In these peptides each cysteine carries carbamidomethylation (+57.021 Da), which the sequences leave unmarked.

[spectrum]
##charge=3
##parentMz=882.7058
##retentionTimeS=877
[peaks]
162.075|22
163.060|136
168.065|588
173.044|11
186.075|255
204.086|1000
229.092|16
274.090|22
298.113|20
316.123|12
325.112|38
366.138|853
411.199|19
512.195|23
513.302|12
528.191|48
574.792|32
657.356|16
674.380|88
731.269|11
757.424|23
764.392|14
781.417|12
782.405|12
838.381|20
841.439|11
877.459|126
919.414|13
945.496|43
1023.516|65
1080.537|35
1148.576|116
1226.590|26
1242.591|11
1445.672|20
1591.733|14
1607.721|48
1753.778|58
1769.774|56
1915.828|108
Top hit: unidentified

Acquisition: The digest was prepared with trypsin. Ion dissociation was performed by HCD.